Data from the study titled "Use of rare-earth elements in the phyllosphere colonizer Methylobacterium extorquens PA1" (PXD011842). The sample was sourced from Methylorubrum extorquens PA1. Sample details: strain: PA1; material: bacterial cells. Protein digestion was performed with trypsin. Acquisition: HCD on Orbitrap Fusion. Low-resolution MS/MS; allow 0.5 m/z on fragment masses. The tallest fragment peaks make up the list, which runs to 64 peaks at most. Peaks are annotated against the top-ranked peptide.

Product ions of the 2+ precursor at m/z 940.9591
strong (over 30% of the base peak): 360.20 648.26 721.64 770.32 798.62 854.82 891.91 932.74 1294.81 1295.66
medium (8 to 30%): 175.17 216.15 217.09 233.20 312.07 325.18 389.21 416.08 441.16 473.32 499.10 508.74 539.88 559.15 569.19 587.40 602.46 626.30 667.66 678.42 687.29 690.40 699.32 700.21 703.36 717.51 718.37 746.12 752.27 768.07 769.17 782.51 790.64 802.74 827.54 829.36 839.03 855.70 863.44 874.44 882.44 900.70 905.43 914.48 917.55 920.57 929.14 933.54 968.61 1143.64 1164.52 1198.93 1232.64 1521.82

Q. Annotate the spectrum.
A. y1 at 175.17, y3 at 360.20, y4 at 473.32, y5 at 602.46, y6 at 717.51, y7 at 854.82, y11 at 1294.81, y11^2+ at 648.26, y12^2+ at 721.64, y13^2+ at 770.32, y14^2+ at 798.62, y16^2+ at 891.91, b6 at 587.40, b9 at 914.48, b11 at 1164.52, b14 at 1521.82, b4-18 at 325.18, b6-18 at 569.19, y7 isotope at 855.70

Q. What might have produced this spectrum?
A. VGEGPFPTELHDEIGQR
Confidence: 99%
Could also be: none

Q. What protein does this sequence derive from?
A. Adenylosuccinate synthetase (purA, B7L289), residues 273 to 289.

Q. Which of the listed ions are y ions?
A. y1, y3, y4, y5, y6, y7, y11, y12, y13, y14 and y16.

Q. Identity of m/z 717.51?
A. m/z 717.51 is identified as y6, representing the last 6 residues (DEIGQR), charge 1+.

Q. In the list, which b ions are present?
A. b6, b9, b11 and b14.